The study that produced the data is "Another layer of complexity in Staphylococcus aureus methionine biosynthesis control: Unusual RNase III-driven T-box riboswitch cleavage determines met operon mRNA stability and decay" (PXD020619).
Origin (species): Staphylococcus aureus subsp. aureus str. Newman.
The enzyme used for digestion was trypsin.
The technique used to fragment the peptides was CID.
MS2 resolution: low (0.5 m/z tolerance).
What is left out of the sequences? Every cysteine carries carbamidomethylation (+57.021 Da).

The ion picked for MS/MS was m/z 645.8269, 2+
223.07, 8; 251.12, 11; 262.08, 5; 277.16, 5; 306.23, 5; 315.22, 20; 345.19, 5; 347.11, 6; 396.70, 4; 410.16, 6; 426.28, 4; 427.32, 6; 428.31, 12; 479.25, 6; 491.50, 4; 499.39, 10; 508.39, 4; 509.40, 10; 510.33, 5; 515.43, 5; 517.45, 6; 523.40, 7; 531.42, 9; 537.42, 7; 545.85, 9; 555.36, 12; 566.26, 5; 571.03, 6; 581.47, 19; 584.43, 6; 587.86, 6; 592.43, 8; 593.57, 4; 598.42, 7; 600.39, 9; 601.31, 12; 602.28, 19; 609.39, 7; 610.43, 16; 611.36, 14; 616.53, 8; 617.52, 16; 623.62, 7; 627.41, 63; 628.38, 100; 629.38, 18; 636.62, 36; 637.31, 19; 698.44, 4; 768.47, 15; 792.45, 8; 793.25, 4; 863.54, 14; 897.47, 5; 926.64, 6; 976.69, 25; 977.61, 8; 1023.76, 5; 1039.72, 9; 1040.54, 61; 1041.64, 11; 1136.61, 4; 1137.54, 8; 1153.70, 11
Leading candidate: HINNNAQAICK[+8.0142]
Assignment confidence: very high
Chemical formula: C46[13C]6H87N17[15N]2O17S | Theoretical neutral mass: 1289.6390 Da | Error: +0.2 ppm | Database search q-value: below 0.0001 | Source protein: Uncharacterized protein (NWMN_1288, A0A0H3KCM8) | Location: 239-249
Marked peaks:
a2+ 223.07
b2+ 251.12
y2+ 315.22
y3+ 428.31
b4+ 479.25
y4+ 499.39
y5-H2O+ 609.39
y5-NH3+ 610.43
y5+ 627.41
parent-H2O++ 636.62
y6+ 698.44
b7+ 792.45
b8+ 863.54
y8+ 926.64
b9+ 976.69
b9+ isotope 977.61
y9+ 1040.54
y9+ isotope 1041.64
y10+ 1153.70